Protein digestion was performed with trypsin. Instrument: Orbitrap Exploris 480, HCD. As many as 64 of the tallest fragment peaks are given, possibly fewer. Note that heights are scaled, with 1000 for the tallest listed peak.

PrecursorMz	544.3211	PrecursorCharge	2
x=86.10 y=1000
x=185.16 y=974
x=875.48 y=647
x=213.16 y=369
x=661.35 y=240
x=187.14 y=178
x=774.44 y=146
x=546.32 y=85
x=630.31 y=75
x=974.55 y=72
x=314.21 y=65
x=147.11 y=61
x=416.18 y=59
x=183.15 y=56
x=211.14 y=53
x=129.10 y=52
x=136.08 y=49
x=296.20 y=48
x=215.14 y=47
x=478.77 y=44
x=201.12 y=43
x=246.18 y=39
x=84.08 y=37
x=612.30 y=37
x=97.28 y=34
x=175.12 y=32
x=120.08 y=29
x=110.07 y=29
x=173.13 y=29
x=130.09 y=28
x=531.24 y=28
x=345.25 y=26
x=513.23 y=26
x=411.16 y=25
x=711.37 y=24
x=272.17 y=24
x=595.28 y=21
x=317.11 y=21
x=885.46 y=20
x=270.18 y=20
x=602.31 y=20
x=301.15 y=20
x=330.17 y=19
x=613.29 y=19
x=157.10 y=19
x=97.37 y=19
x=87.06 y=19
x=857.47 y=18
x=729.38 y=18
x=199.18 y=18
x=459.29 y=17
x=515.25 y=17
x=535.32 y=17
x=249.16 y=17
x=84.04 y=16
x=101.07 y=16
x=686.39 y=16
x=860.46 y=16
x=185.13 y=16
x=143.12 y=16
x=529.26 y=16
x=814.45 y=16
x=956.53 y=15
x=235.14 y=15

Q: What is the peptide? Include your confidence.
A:
* IVTIDSNVVK - near certain

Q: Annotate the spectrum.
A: 147.11 is y1 | 246.18 is y2 | 345.25 is y3 | 459.29 is y4 | 546.32 is y5 | 661.35 is y6 | 774.44 is y7 | 875.48 is y8 | 974.55 is y9 | 213.16 is b2 | 314.21 is b3 | 129.10 is y1-18 | 130.09 is y1-17 | 857.47 is y8-18 | 956.53 is y9-18 | 478.77 is y9-18^2+ | 296.20 is b3-18 | 185.16 is a2 | 535.32 is p-18^2+ | 173.13 is internal VT-28 | 187.14 is internal TI-28 | 201.12 is internal VT | 215.14 is internal TI | 301.15 is internal SNV | 317.11 is internal DSN | 330.17 is internal TID | 416.18 is internal DSNV | 84.08 is imm K-17 | 86.10 is imm L/I | 87.06 is imm N

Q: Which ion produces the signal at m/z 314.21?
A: m/z 314.21 = b3; the first 3 residues (IVT), charge 1+.

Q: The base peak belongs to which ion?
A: Peak m/z 86.10 -> imm L/I: the immonium ion of leucine or isoleucine.